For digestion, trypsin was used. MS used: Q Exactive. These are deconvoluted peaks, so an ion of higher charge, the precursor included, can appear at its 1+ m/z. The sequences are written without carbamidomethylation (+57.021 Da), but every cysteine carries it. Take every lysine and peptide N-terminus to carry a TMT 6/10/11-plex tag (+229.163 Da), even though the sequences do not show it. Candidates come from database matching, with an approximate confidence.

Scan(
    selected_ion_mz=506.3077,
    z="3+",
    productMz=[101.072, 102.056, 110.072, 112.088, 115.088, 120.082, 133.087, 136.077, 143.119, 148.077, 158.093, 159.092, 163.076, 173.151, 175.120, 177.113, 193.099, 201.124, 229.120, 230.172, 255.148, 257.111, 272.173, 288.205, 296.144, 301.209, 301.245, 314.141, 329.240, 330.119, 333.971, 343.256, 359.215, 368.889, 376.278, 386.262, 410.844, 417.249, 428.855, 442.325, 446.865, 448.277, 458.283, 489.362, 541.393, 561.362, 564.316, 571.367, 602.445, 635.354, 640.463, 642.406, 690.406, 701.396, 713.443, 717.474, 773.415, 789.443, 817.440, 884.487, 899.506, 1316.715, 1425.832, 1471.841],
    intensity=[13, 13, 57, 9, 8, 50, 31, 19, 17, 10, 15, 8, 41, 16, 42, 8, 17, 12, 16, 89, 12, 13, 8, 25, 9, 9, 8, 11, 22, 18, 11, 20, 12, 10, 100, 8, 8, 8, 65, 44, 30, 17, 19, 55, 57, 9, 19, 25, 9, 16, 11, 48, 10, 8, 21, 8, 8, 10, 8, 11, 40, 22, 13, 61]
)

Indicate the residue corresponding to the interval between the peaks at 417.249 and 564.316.
The residue mass of phenylalanine (F) is 147.068, which matches the gap of 147.067.

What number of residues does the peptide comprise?
Residue count: 11.

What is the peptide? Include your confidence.
1. VLVVNQAFELR (confidence 0.99)

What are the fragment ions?
230.17 [intact tag], 541.39 [b3], 120.08 [imm F], 442.33 [b2], 175.12 [y1], 288.21 [y2], 329.24 [b1], 564.32 [y4], 635.35 [y5], 158.09 [y1-NH3], 102.06 [imm E], 101.07 [imm Q], 640.46 [b4], 112.09 [imm R-NH3], 301.25 [a1], 417.25 [y3]

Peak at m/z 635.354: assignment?
The ion y5 gives the peak at m/z 635.354; it corresponds to the last 5 residues (AFELR), charge 1+.

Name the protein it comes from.
Inosine-5'-monophosphate dehydrogenase (guaB, Q0KA41), residues 181 to 191.